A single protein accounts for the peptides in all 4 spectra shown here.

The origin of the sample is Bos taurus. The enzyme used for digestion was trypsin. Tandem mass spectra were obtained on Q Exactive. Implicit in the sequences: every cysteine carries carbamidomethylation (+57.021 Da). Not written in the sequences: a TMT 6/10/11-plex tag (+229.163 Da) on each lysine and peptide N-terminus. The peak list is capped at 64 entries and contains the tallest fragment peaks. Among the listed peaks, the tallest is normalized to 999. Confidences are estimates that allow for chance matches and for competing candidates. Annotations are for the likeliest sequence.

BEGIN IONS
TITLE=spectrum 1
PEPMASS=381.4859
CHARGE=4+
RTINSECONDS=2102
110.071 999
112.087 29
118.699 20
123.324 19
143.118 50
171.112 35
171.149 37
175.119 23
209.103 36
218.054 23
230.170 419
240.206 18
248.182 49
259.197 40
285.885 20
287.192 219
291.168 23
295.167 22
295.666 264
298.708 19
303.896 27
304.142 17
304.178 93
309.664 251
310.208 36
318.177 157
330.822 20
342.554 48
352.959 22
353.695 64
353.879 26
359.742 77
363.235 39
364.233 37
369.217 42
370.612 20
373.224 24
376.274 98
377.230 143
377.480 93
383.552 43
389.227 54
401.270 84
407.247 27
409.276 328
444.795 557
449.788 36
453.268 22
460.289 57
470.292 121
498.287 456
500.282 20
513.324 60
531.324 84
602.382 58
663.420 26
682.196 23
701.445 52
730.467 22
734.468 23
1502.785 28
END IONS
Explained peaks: Imm-H (110.071) | Imm-R-NH3 (112.087) | AV-CO internal (143.118) | AV internal (171.112) | HA internal (209.103) | whole tag (230.170) | a1 (259.197) | b1 (287.192) | b4-NH3++ (309.664) | y3++ (310.208) | b4++ (318.177) | y7+++ (342.554) | b5++ (353.695) | y4++ (359.742) | y1 (376.274) | precursor-NH3++++ (377.230) | precursor-NH3++++ isotope (377.480) | y5++ (409.276) | y6++ (444.795) | a3 (470.292) | b3 (498.287) | y7++ (513.324) | y3-NH3 (602.382) | y4-NH3 (701.445)
Peptide call: GPNHAVVSRK
Reliability: 99%

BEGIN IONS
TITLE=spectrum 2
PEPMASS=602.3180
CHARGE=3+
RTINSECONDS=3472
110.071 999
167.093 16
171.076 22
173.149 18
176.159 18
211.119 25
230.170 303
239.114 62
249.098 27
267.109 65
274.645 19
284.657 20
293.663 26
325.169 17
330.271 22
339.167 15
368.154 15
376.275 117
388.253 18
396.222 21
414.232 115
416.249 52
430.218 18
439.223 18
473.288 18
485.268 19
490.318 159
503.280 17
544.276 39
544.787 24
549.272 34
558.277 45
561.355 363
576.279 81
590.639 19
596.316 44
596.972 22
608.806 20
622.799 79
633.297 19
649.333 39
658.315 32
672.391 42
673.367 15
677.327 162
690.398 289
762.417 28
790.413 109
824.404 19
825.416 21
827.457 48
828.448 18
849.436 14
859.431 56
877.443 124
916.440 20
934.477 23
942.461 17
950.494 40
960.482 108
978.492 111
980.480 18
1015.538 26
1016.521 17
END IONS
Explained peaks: Imm-H (110.071) | TH-CO internal (211.119) | whole tag (230.170) | TH internal (239.114) | HE-H2O internal (249.098) | HE internal (267.109) | THE internal (368.154) | y1 (376.275) | a1 (388.253) | y5++ (414.232) | b1 (416.249) | y2-NH3 (473.288) | y2 (490.318) | b7-H2O++ (549.272) | b7++ (558.277) | y3 (561.355) | b2 (576.279) | precursor-H2O+++ (596.316) | b8++ (622.799) | a3 (649.333) | b9++ (658.315) | y4-H2O (672.391) | y4-NH3 (673.367) | b3 (677.327) | y4 (690.398) | a4 (762.417) | b4 (790.413) | y5 (827.457) | b5-H2O (859.431) | b5 (877.443) | a6 (950.494) | b6-H2O (960.482) | b6 (978.492) | y7 (1015.538)
Peptide call: WCTISTHEANK
Reliability: 99%

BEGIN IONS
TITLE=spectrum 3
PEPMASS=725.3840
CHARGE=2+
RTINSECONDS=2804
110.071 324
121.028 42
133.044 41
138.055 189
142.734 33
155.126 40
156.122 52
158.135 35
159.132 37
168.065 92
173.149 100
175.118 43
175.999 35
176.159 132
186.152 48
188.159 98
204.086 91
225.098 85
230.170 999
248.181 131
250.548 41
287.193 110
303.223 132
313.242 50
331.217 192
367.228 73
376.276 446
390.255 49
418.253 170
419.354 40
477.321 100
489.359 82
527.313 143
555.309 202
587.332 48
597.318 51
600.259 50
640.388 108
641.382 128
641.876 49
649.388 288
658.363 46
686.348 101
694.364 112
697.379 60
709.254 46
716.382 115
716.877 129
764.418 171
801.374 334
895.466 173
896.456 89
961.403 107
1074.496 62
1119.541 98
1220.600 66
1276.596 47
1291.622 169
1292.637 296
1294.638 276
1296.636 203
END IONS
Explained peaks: Imm-H (110.071) | Imm-C(cam) (133.044) | SH internal (225.098) | whole tag (230.170) | a1 (303.223) | b1 (331.217) | y1 (376.276) | a2 (390.255) | b2 (418.253) | y2 (489.359) | a3 (527.313) | b3 (555.309) | y3 (649.388) | b4 (686.348) | precursor-H2O++ (716.382) | precursor-NH3++ (716.877) | y4 (764.418) | b5 (801.374) | y5 (895.466) | b6 (961.403) | b7 (1074.496) | y7 (1119.541)
Peptide call: TSHMDCIK
Reliability: 99%

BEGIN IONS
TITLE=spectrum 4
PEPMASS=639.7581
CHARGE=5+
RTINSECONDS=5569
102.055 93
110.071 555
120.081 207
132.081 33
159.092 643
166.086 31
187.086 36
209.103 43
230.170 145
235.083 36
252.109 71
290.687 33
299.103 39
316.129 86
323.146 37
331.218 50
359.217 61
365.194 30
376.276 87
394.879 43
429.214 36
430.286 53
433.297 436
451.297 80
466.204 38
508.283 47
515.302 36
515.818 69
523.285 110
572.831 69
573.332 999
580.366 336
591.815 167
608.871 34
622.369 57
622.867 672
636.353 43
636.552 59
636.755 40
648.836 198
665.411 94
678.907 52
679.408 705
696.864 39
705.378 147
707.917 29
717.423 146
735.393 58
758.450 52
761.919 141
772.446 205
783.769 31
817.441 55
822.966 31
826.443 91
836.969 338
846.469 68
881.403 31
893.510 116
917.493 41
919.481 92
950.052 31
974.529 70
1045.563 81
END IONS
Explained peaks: Imm-E (102.055) | Imm-H (110.071) | Imm-F (120.081) | Imm-W (159.092) | HA internal (209.103) | whole tag (230.170) | NH internal (252.109) | y3++ (290.687) | WE internal (316.129) | NHA internal (323.146) | b1 (331.218) | y4++ (359.217) | LNH internal (365.194) | y1 (376.276) | y8+++ (394.879) | IWE internal (429.214) | b2 (430.286) | y2 (433.297) | b5++ (451.297) | HAQE internal (466.204) | y11+++ (508.283) | b6++ (515.818) | y7++ (523.285) | b7++ (573.332) | y3 (580.366) | y8++ (591.815) | b8++ (622.867) | precursor-NH3^5 (636.353) | precursor-NH3^5 isotope (636.552) | precursor-NH3^5 2nd isotope (636.755) | y9++ (648.836) | b9++ (679.408) | y10-NH3++ (696.864) | y10++ (705.378) | y4 (717.423) | y11++ (761.919) | b10++ (772.446) | b17+++ (783.769) | y12-H2O++ (817.441) | y12++ (826.443) | b11++ (836.969) | y5 (846.469) | b12++ (893.510) | y13++ (919.481) | b13++ (950.052) | y6 (974.529) | y7 (1045.563)
Peptide call: TVGGKEDVIWELLNHAQEHFGK
Reliability: 99%

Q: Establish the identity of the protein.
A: Serotransferrin (TF, Q29443).

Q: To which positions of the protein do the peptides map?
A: WCTISTHEANK (27-37), TSHMDCIK (61-68), TVGGKEDVIWELLNHAQEHFGK (278-299), GPNHAVVSRK (608-617).

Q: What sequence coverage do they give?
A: The protein has 704 residues and they cover 51 of them (7%).